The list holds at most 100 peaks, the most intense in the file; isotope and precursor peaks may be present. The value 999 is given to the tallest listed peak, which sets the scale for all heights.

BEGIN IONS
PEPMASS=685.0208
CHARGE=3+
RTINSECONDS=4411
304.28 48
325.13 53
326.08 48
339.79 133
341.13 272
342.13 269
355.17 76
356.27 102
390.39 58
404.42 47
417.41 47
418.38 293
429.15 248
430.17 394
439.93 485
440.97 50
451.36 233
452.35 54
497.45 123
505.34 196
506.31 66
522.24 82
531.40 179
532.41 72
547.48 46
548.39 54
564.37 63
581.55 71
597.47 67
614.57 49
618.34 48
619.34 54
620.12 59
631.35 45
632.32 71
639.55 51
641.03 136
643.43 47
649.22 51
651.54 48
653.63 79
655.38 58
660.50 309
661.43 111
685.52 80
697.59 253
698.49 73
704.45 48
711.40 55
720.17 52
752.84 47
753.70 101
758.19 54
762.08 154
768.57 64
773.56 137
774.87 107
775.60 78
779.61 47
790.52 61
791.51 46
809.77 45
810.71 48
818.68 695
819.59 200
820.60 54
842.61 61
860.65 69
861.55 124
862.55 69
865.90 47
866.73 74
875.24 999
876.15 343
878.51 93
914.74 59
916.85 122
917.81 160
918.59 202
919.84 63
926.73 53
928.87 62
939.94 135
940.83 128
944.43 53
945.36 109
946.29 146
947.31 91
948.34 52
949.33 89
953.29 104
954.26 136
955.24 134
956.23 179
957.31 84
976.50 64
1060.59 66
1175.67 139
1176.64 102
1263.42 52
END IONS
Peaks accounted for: 304.28 y2 +ER, 522.24 y3 +W[Dioxidation], 339.79 y4^2 +R, 878.51 y6 +AE, 439.93 y6^2, 497.45 y7^2 +D, 597.47 y9^2 +AE, 641.03 y10^2 +S, 697.59 y11^2 +I, 762.08 y12^2 +E, 818.68 y13^2 +L, 418.38 b1 +[iTRAQ8plex]-L, 531.40 b2 +L, 660.50 b3 +E, 773.56 b4 +I, 860.65 b5 +S, 1060.59 b7 +AE, 1175.67 b8 +D, 875.24 b12^2, 939.94 b13^2 +E, 842.61 b5-H2O, 390.39 a1, 532.41 b2 13C, 661.43 b3 13C, 1176.64 b8 13C
Peptide call: [iTRAQ8plex]-LLEISAEDAERW[Dioxidation]ER [0.90]
Modifications: an iTRAQ 8-plex tag on the N-terminus and dioxidation on W12
Intensity explained: 41%
Cleavages seen: 11 of 13
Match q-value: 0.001
From protein: Pre-mRNA-splicing factor SYF2 (Syf2, Q4QRB2)
Residues: 99-112
Precursor neutral mass: 2052.041 Da

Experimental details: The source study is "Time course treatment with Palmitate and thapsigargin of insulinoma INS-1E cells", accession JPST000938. The specimen is from Rattus rattus. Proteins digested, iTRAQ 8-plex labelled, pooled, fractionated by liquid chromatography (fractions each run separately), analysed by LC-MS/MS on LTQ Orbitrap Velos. The sample: material: INS-1E insulinoma cells; strain: INS-1E. The digest was prepared with trypsin. Instrument = LTQ Orbitrap Velos; fragmentation = CID. Fragment tolerance: 0.5 m/z.